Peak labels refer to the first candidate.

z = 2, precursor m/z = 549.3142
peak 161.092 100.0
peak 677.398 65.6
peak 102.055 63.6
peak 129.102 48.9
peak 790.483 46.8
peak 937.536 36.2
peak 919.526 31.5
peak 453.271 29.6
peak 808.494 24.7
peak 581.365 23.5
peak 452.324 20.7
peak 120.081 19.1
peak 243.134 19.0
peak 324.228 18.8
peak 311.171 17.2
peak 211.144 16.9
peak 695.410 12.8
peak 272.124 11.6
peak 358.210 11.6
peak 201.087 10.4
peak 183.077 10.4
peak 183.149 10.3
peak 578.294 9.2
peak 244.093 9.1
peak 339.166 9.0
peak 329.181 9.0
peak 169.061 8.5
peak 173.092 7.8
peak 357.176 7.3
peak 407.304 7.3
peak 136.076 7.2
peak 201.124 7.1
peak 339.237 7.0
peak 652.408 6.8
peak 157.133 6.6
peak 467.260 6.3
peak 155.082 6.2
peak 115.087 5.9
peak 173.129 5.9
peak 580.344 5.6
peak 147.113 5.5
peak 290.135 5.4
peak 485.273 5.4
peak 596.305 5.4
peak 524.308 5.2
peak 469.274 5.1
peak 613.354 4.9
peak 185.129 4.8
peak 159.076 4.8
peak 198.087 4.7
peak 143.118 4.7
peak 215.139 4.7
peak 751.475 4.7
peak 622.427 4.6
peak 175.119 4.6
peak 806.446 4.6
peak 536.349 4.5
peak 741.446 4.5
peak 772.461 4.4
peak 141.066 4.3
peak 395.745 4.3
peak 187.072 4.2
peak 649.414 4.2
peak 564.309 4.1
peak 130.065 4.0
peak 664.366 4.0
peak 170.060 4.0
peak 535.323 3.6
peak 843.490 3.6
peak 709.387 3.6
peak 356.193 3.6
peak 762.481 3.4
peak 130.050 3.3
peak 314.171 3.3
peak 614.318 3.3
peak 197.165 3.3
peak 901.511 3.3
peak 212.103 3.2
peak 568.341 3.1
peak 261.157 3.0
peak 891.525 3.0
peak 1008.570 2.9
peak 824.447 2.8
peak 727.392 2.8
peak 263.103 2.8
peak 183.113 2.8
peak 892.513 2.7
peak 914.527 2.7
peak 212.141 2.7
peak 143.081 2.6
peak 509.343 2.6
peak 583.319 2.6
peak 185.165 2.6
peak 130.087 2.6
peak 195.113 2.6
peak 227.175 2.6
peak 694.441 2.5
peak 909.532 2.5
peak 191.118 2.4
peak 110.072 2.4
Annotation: y2 (161.092); b7-H2O (677.398); a1 (102.055); b8-H2O (790.483); b9 (937.536); b9-H2O (919.526); internal-PLLE (453.271); b8 (808.494); internal-LKPL (452.324); internal-LE (243.134); internal-PLL (324.228); internal-PL (211.144); b7 (695.410); y3-H2O (272.124); internal-EA (201.087); internal-EA-H2O (183.077); internal-PL-CO (183.149); b3 (244.093); b4-H2O (339.166); a4 (329.181); b2-H2O (169.061); internal-EA-CO (173.092); b4 (357.176); internal-LKP (339.237); b5-H2O (467.260); y3 (290.135); b5 (485.273); internal-PLLEA (524.308); b9++ (469.274); y6 (613.354); a2 (159.076); internal-LE-CO (215.139); y7 (741.446); b8-H2O++ (395.745); b2 (187.072); b6-H2O (564.309); internal-LEA (314.171); b10 (1008.570); y2-H2O (143.081); internal-LL (227.175)
Interpretation: EGGLKPLLEAA (99%)
Formula: C49H84N12O16
Error: +0.9 ppm
Intensity explained: 65%
Source protein: Glutaredoxin (grxC, A0AAW9D374)
Organism: Burkholderia thailandensis
Observed mass: 1096.614 Da
Order not fixed by the main ion series: E1-G2, P6-L7

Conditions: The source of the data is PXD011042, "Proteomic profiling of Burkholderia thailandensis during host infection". The study's record names Homo sapiens and Burkholderia thailandensis. Click reaction with biotin-alkyne and streptavidin enrichment; short SDS-PAGE lane cut into 10 bands, in-gel trypsin digestion; nanoLC C18 coupled to Q Exactive, data-dependent top-15, label-free spectral counting. The sample: extract: total lysate (input); fraction: gel band 10. Proteins were subjected to digestion with trypsin. Which instrument? Q Exactive.